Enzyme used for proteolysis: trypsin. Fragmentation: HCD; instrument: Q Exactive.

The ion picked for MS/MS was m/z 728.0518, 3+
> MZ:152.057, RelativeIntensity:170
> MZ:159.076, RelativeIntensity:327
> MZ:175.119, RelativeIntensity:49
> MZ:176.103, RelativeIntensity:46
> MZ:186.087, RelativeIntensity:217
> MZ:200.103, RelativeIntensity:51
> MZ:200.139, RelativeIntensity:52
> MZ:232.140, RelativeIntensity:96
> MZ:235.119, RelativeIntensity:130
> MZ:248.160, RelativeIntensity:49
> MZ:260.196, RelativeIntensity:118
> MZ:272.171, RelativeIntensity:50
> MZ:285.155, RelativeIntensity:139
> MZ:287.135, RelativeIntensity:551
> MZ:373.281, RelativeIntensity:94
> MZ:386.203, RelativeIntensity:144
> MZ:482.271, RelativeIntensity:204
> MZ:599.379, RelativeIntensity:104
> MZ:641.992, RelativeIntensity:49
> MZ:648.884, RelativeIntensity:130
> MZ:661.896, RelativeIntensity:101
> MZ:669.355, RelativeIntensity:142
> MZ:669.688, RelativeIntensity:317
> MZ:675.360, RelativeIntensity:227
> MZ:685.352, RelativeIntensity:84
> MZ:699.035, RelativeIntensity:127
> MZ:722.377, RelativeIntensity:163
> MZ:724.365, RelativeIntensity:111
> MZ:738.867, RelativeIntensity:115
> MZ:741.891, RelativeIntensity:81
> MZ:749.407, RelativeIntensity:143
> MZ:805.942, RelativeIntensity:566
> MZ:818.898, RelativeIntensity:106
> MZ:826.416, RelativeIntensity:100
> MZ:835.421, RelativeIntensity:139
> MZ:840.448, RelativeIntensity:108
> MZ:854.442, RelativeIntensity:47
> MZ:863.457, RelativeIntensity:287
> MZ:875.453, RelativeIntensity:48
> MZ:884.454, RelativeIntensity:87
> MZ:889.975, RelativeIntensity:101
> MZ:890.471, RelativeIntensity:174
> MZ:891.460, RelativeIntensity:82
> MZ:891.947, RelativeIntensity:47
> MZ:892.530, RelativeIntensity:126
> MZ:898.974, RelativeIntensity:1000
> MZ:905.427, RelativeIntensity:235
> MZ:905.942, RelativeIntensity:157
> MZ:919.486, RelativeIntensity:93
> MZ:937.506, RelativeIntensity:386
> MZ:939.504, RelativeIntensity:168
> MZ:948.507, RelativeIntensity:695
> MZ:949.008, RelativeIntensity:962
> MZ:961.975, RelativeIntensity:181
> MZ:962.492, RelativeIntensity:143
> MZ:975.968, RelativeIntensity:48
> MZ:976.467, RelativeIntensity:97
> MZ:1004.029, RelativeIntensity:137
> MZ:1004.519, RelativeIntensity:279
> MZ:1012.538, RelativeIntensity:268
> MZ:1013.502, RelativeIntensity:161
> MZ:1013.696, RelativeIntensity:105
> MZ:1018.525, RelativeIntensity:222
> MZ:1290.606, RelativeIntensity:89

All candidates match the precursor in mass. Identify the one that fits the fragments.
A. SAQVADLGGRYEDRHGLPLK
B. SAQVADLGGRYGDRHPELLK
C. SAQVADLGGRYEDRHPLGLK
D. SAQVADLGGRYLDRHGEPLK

Answer B: SAQVADLGGRYGDRHPELLK. Matching b and y ions: 13 for A, 18 for B, 13 for C and 13 for D.

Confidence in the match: 0.99
Peak assignments: 898.974 -> y16++, 949.008 -> y17++ 13C, 948.507 -> y17++, 805.942 -> y14++, 287.135 -> b3, 159.076 -> b2, 863.457 -> y15++, 1012.538 -> y18++, 905.427 -> b17++, 675.360 -> y18+++, 1018.525 -> b19++, 961.975 -> b18++, 890.471 -> y16-H2O++ 13C, 939.504 -> y17-H2O++, 722.377 -> prec-NH3+++, 386.203 -> b4, 749.407 -> y13++, 1004.029 -> y18-NH3++, 235.119 -> internal-HP, 699.035 -> y19+++, 892.530 -> y7, 260.196 -> y2, 724.365 -> b8-H2O, 599.379 -> y5, 889.975 -> y16-H2O++, 373.281 -> y3, 1290.606 -> b13, 685.352 -> b7, 200.103 -> internal-AQ, 854.442 -> y15-H2O++